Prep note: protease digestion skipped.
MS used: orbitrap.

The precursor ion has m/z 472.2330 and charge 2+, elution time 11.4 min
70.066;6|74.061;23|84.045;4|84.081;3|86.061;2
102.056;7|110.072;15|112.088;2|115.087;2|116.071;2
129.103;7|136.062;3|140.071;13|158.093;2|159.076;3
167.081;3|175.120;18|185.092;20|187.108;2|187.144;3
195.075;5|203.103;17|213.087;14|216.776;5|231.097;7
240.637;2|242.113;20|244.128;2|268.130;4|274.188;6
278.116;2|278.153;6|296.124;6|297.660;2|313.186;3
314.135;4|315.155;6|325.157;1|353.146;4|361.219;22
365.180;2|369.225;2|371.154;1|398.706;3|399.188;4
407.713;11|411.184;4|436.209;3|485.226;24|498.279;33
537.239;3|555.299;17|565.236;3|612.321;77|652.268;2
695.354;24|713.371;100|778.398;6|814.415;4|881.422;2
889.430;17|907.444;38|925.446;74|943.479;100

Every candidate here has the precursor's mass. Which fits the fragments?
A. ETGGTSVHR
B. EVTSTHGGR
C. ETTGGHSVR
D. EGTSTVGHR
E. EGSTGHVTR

C
b and y ion matches: 6 for A, 3 for B, 11 for C, 3 for D and 3 for E.

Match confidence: 99%
Labelled peaks: imm T (74.061); imm E-H2O (84.045); a(1) (102.056); imm H (110.072); imm R-NH3 (112.088); y(1)-NH3 (158.093); internal-TG (159.076); y(1) (175.120); internal-SV (187.108); a(2) (203.103); b(2)-H2O (213.087); b(2) (231.097); y(4)-H2O^2 (240.637); y(2) (274.188); y(5)^2 (278.153); y(6)-H2O^2 (297.660); b(3)-H2O (314.135); y(3) (361.219); b(4)-H2O (371.154); y(8)-H2O^2 (398.706); y(8)^2 (407.713); y(4) (498.279); y(5) (555.299); b(6)-H2O (565.236); y(6) (612.321); b(7)-H2O (652.268); y(7)-H2O (695.354); y(7) (713.371); y(8) (814.415)